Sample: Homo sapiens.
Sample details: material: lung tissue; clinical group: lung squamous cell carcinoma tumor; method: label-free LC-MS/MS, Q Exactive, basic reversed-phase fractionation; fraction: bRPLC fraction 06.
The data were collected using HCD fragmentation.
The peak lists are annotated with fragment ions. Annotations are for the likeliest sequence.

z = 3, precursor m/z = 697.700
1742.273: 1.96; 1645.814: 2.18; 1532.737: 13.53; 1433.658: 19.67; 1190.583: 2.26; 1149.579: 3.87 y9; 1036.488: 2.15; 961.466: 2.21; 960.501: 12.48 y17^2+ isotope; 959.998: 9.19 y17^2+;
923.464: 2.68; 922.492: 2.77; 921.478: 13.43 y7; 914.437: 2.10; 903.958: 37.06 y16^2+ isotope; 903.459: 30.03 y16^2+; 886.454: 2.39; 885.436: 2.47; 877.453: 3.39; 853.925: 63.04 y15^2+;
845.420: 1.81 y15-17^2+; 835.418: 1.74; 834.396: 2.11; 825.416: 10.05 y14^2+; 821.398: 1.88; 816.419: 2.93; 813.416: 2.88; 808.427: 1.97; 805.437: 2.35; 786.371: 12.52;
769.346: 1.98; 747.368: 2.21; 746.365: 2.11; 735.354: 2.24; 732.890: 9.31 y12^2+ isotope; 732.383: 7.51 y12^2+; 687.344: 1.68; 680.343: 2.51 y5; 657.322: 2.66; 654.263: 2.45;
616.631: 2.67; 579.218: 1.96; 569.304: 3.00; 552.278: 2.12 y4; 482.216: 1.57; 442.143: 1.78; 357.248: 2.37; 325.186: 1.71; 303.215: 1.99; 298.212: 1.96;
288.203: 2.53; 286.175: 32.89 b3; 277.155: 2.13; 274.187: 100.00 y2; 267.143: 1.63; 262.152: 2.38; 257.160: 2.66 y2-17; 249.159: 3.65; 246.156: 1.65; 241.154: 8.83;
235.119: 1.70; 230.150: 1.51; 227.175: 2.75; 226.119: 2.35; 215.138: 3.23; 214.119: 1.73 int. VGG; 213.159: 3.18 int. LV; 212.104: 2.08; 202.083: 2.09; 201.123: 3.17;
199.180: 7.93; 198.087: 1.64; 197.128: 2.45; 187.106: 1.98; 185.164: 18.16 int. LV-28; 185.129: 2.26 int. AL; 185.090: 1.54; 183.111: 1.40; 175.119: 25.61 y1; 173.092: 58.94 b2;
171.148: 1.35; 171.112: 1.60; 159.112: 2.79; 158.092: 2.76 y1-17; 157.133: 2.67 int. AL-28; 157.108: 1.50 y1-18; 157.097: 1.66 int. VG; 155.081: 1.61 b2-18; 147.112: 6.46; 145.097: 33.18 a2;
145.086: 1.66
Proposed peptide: TALVGGEGTRLDQLQYDVR
P(correct): 99%
Chemical formula: C89H147N27O31
Calculated monoisotopic mass: 2090.0756 Da
Matched intensity: 72%
Source protein: Misshapen-like kinase 1 (MINK1, Q8N4C8)
Taxon: Homo sapiens
Measured neutral mass: 2090.078 Da
Order not fixed by the main ion series: T1-A2, G6-E7, G8-R10, L11-D12, Q13-L14, Y16-D17